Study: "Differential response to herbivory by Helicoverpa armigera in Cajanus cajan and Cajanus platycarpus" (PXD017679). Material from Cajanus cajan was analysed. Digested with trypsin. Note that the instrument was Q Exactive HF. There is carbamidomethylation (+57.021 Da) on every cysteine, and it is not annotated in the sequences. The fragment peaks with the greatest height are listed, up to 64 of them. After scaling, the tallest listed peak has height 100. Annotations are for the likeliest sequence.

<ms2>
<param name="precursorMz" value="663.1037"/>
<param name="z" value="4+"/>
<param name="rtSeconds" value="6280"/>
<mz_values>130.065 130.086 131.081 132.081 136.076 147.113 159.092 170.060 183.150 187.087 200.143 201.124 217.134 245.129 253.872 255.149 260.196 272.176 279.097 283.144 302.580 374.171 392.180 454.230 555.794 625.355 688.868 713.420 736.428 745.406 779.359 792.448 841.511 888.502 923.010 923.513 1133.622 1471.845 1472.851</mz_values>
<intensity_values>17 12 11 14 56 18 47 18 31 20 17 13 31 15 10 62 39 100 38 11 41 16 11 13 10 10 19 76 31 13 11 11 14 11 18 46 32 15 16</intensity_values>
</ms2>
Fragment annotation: 130.086 (y1-NH3), 136.076 (immonium Y), 147.113 (y1), 159.092 (immonium W), 217.134 (int PF-CO), 245.129 (int PF), 260.196 (y2), 272.176 (a2), 279.097 (int YD), 374.171 (int PFE), 392.180 (int IYD), 454.230 (int PLQD), 713.420 (y6), 736.428 (y12++), 792.448 (y13-NH3++), 841.511 (y7), 923.010 (y15++), 1133.622 (y9), 1471.845 (y12), 1472.851 (y12 iso1)
Leading candidate: WIYDLNPFEPLKYEKPLQDLK, highly likely
Mods: none
Mass error: -1.3 ppm
Matched intensity: 61%
Bond coverage: 7 of 20
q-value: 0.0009
Taxon: Cajanus cajan
Stretches of unproven order: W1-N6, P7-E9, P10-K12, Y13-E14, P16-D19